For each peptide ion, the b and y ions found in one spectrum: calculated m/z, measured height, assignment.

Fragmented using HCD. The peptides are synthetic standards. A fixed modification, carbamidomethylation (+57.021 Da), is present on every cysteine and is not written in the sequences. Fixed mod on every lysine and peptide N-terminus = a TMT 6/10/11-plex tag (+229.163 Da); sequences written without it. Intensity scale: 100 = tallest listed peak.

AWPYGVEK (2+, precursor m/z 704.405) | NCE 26
921.524   100 [y6] | 487.287   67 [b2] | 301.207   24 [b1] | 1107.604   23 [y7] | 554.305   14 [y7^2] | 376.276   10 [y1] | 661.408   10 [y4] | 1032.535   9 [b7]
505.318   6 [y2] | 747.403   6 [b4] | 824.472   5 [y5] | 461.266   3 [y6^2] | 604.387   3 [y3] | 804.424   3 [b5] | 584.339   2 [b3]

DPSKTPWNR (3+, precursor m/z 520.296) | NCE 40
345.197   100 [b1] | 607.846   68 [y8^2] | 175.119   48 [y1] | 494.297   33 [b5^2] | 443.774   22 [b4^2] | 572.294   11 [y4] | 692.885   8 [b8^2] | 289.162   5 [y2]
635.863   4 [b7^2] | 529.282   3 [b3] | 673.342   3 [y5] | 442.250   2 [b2] | 475.241   2 [y3] | 515.803   2 [y6^2] | 559.319   2 [y7^2] | 286.651   1 [y4^2]

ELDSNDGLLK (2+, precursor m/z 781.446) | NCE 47
359.213   100 [b1] | 587.324   60 [b3] | 376.276   53 [y1] | 472.297   23 [b2] | 489.360   22 [y2] | 903.426   22 [b6] | 659.465   16 [y4] | 960.447   15 [b7]
674.356   9 [b4] | 788.399   8 [b5] | 602.444   4 [y3] | 774.492   3 [y5] | 975.567   2 [y7] | 1073.531   2 [b8]

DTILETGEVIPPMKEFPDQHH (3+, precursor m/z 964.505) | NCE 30
796.398   100 [y11^2] | 156.077   68 [y1] | 1088.567   66 [b8] | 1300.720   63 [b10] | 1187.636   58 [b9] | 801.456   41 [b5] | 959.525   37 [b7] | 1591.789   29 [y11]
559.329   27 [b3] | 672.413   27 [b4] | 902.503   20 [b6] | 293.136   14 [y2] | 345.197   14 [b1] | 421.194   14 [y3] | 633.274   14 [y5] | 1236.161   10 [b18^2]
1056.587   8 [b15^2] | 446.245   7 [b2] | 780.342   7 [y6] | 852.940   7 [y12^2] | 1130.121   7 [b16^2] | 1368.720   7 [b20^2] | 1494.736   5 [y10] | 747.872   3 [y10^2]
909.385   3 [y7] | 992.065   3 [b14^2] | 1266.643   3 [y8]

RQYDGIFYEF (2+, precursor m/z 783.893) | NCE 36
555.301   100 [b7^2] | 792.420   79 [b4] | 962.526   61 [b6] | 1109.594   60 [b7] | 481.766   57 [b6^2] | 425.224   52 [b5^2] | 849.442   48 [b5] | 701.354   32 [b9^2]
166.086   25 [y1] | 636.832   25 [b8^2] | 386.271   10 [b1] | 1272.657   10 [b8] | 677.393   6 [b3] | 295.129   4 [y2] | 514.330   4 [b2] | 1401.700   4 [b9]

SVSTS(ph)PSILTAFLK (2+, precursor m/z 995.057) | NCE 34
376.276   100 [y1] | 1218.766   83 [y9] | 416.271   56 [b2] | 317.202   50 [b1] | 489.360   47 [y2] | 636.428   44 [y3] | 921.597   38 [y6] | 503.303   37 [b3]
808.513   36 [y5] | 707.465   28 [y4] | 604.350   17 [b4] | 1034.681   11 [y7] | 1121.713   6 [y8] | 1181.602   4 [b9] | 771.349   3 [b5] | 1068.518   3 [b8]
1613.839   3 [b13]

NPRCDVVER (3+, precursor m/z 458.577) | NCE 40
175.119   100 [y1] | 436.716   90 [b5^2] | 344.213   52 [b1] | 502.298   38 [y4] | 777.356   24 [y6] | 403.230   21 [y3] | 486.250   20 [b6^2] | 617.325   16 [y5]
299.187   14 [b3^2] | 304.162   12 [y2] | 515.759   12 [y8^2] | 600.306   8 [b8^2] | 535.784   6 [b7^2] | 441.266   3 [b2] | 971.493   3 [b6]

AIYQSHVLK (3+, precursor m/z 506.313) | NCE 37
489.360   100 [y2] | 376.276   51 [y1] | 588.428   50 [y3] | 792.445   49 [b5] | 705.413   35 [b4] | 414.291   27 [b2] | 577.355   27 [b3] | 465.256   18 [b6^2]
301.207   9 [b1] | 363.247   8 [y4^2] | 725.487   7 [y4] | 812.519   5 [y5] | 514.790   4 [b7^2] | 929.504   3 [b6] | 406.763   2 [y5^2] | 552.324   1 [y7^2]

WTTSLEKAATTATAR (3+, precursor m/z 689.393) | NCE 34
175.119   100 [y1] | 825.965   70 [y14^2] | 416.250   58 [b1] | 947.504   58 [b6] | 652.884   50 [b7^2] | 946.530   44 [b14^2] | 560.338   43 [y9^2] | 762.410   42 [y8]
775.441   42 [y13^2] | 688.403   38 [b8^2] | 705.377   33 [b4] | 723.922   33 [b9^2] | 691.373   32 [y7] | 724.917   30 [y12^2] | 824.969   28 [b11^2] | 517.297   25 [b2]
774.445   25 [b10^2] | 618.345   19 [b3] | 818.461   19 [b5] | 620.336   18 [y6] | 860.488   18 [b12^2] | 624.859   17 [y10^2] | 911.012   17 [b13^2] | 519.289   14 [y5]
681.401   14 [y11^2] | 246.156   13 [y2] | 418.241   12 [y4] | 1119.668   11 [y9] | 1248.711   10 [y10] | 347.204   9 [y3] | 1361.795   6 [y11] | 1549.875   5 [y13]
1650.922   4 [y14]

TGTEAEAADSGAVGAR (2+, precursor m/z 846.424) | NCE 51
618.330   100 [b4] | 175.119   95 [y1] | 617.337   68 [y7] | 689.367   55 [b5] | 818.409   54 [b6] | 331.218   32 [b1] | 489.287   31 [b3] | 388.239   27 [b2]
303.178   16 [y3] | 889.446   14 [b7] | 530.305   11 [y6] | 246.156   10 [y2] | 402.246   10 [y4] | 473.283   6 [y5] | 874.438   6 [y10] | 1075.510   6 [b9]
732.363   4 [y8] | 960.484   3 [b8] | 1074.517   3 [y12] | 803.401   2 [y9] | 1003.480   1 [y11] | 1162.542   1 [b10] | 1219.564   1 [b11]

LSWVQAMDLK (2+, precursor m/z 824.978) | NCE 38
489.360   100 [y2] | 430.286   59 [b2] | 343.254   55 [b1] | 616.366   49 [b3] | 376.276   48 [y1] | 715.434   38 [b4] | 806.464   29 [y5] | 843.493   29 [b5]
1160.597   25 [b8] | 934.523   23 [y6] | 735.427   22 [y4] | 604.387   20 [y3] | 1033.591   17 [y7] | 914.530   16 [b6] | 1306.703   12 [y9] | 1045.570   7 [b7]
1219.671   6 [y8] | 1273.681   3 [b9]

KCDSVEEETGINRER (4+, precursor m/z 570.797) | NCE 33
423.233   100 [y7^2] | 431.746   88 [b3^2] | 718.361   56 [b8^2] | 589.318   50 [b6^2] | 653.839   47 [b7^2] | 175.119   43 [y1] | 709.847   41 [y12^2] | 487.754   37 [y8^2]
702.689   35 [b14^3] | 524.797   28 [b5^2] | 552.276   23 [y9^2] | 475.263   13 [b4^2] | 797.395   13 [b10^2] | 294.218   11 [b1^2] | 372.709   6 [y6^2] | 659.675   6 [b13^3]
666.331   6 [y11^2] | 847.376   6 [y14^2] | 374.233   5 [b2^2] | 616.797   5 [y10^2] | 768.884   5 [b9^2] | 304.162   4 [y2] | 574.306   4 [y4] | 230.635   3 [y3^2]
287.656   3 [y4^2] | 344.198   3 [y5^2] | 767.361   3 [y13^2] | 744.411   2 [y6] | 460.263   1 [y3]

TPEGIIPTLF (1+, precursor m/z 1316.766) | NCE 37
614.335   100 [b4] | 727.419   83 [b5] | 331.218   58 [b1] | 557.313   23 [b3] | 840.503   22 [b6] | 477.271   7 [y4] | 279.170   4 [y2] | 590.355   1 [y5]
1038.603   1 [b8]